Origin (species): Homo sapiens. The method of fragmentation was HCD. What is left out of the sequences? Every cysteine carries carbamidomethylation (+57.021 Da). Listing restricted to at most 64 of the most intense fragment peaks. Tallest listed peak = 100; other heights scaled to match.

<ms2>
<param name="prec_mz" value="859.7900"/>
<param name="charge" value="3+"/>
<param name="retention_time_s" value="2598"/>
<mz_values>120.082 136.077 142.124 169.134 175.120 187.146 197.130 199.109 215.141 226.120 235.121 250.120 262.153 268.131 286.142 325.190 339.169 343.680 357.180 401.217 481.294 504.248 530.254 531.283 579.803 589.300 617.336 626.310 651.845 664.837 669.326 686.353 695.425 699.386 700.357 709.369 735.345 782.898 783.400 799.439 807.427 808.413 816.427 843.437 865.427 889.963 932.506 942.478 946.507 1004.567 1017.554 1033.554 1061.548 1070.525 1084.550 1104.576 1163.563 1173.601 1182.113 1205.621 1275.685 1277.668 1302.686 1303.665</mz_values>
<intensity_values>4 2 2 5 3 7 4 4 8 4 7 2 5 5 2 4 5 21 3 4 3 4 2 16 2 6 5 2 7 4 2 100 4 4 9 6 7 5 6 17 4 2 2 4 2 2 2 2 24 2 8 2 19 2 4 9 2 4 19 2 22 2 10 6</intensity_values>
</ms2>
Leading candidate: LTPVQRPPDAAEPTSAFLPPTESR
Chance of being right: 99%
Modified residues: none
Molecular formula: C114H181N31O37
Share of listed intensity explained: 69%
Cleavages seen: 13 of 23
Source protein: C-Jun-amino-terminal kinase-interacting protein 1 (MAPK8IP1, Q9UQF2)
Stretches of unproven order: L1-T2, P3-R6, P7-D9, A10-E12, P20-E22
Peaks accounted for: y6 = 686.353 | y8 = 946.507 | b12 = 1275.685 | y6++ = 343.680 | y22++ = 1182.113 | y7 = 799.439 | y12 = 1302.686 | y10 = 1104.576 | b2 = 215.141 | y9 = 1017.554 | a2 = 187.146 | y12++ = 651.845 | y5 = 589.300 | internal PTSAFL = 617.336 | y2 = 262.153 | internal PTS-H2O = 268.131 | b6 = 695.425 | y22-NH3++ = 1173.601 | internal TP = 199.109 | b16-H2O++ = 807.427 | internal PVQ = 325.190 | b2-H2O = 197.130 | internal PTSAF = 504.248 | imm F = 120.082 | y1 = 175.120 | internal PVQR = 481.294 | internal PTSA = 357.180 | b16++ = 816.427 | y6-NH3 = 669.326 | b9 = 1004.567 | b17++ = 889.963 | y11 = 1205.621 | internal PTS = 286.142